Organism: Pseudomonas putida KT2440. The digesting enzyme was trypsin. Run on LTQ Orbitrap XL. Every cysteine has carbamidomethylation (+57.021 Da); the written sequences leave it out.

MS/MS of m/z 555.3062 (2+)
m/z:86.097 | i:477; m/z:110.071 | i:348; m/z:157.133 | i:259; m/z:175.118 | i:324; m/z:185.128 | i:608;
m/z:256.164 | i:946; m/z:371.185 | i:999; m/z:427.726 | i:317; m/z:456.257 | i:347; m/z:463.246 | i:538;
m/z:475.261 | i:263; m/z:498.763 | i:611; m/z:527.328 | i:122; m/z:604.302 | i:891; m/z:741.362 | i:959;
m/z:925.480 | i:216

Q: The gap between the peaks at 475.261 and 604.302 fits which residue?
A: The step is 129.041; glutamate (E) has residue mass 129.043 and matches it.

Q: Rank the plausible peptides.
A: IAALHESGGVR (confidence 0.99)

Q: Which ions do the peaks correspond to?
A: 175.12 (y(1)) | 475.26 (y(5)) | 604.30 (y(6)) | 741.36 (y(7)) | 371.19 (y(7)++) | 427.73 (y(8)++) | 925.48 (y(9)) | 463.25 (y(9)++) | 498.76 (y(10)++) | 185.13 (b(2)) | 256.16 (b(3)) | 157.13 (a(2)) | 86.10 (immonium L/I) | 110.07 (immonium H)

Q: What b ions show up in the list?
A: b2 and b3.

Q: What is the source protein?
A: histidine kinase (PP_0769, Q88PS9), residues 199 to 209.

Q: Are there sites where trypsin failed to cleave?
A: No missed cleavages.